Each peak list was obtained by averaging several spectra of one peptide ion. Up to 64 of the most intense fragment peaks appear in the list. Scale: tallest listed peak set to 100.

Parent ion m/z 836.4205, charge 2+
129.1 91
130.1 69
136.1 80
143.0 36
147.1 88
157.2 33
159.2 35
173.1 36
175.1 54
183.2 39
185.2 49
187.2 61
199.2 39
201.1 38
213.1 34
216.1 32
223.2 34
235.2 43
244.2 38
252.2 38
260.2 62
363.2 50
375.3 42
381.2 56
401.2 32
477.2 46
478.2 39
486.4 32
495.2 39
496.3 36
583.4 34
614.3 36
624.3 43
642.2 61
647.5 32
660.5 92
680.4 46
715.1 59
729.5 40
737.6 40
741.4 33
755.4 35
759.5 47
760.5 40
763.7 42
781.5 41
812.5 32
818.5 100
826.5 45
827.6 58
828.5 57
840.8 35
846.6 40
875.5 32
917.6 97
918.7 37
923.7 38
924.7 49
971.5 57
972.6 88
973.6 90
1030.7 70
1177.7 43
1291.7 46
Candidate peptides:
- ENHNFLASVGLDDLK: 0.99
Modifications: none
Formula: C73H114N20O25
Monoisotopic mass: 1670.8264 Da
Matched intensity: 41%
Order taken from the database: E1-N2, G10-D12
Explained peaks:
y1-H2O: 129.1
y1: 147.1
a2: 216.1
b2: 244.2
y2: 260.2
b3-H2O: 363.2
y3: 375.3
b3: 381.2
b4-H2O: 477.2
b4: 495.2
b5-H2O: 624.3
b5: 642.2
y6: 660.5
y13(2+): 715.1
b6: 755.4
y7: 759.5
prec-H2O(2+): 827.6
y8: 846.6
y9: 917.6
y9 iso1: 918.7
y10: 1030.7
y11: 1177.7
y12: 1291.7

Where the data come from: This one is from Zea mays. Precursor fragmentation: HCD. MS2 resolution: low (0.5 m/z tolerance).